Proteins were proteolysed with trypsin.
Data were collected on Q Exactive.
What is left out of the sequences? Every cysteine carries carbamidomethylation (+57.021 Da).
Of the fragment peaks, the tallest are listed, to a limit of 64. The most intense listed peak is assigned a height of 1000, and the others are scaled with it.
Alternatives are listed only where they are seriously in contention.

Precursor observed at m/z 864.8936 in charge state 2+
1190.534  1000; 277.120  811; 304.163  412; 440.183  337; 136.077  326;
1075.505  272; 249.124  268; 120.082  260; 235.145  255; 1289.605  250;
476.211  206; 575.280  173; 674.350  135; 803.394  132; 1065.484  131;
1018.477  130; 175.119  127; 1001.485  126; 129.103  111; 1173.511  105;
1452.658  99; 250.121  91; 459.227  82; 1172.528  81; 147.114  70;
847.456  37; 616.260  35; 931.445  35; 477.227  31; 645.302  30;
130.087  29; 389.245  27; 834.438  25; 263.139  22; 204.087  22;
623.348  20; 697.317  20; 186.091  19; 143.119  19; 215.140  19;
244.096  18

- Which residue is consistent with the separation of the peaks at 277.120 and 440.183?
  The step is 163.063; tyrosine (Y) has residue mass 163.063 and matches it.

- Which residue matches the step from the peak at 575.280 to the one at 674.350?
  The residue mass of valine (V) is 99.068, which matches the gap of 99.070.

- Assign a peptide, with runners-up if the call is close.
  FEYVNGSEEVVGDER (99%)

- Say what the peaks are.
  {"y1": 175.119, "y2": 304.163, "y4": 476.211, "y5": 575.280, "y6": 674.350, "y7": 803.394, "y11": 1190.534, "y12": 1289.605, "y12^2": 645.302, "y13": 1452.658, "b2": 277.120, "b3": 440.183, "y11-18": 1172.528, "y11-17": 1173.511, "a2": 249.124, "internal-YV-28": 235.145, "internal-YV": 263.139, "imm. F": 120.082, "imm. Y": 136.077}

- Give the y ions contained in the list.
  y1, y2, y4, y5, y6, y7, y11, y12 and y13.

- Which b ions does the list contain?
  b2 and b3.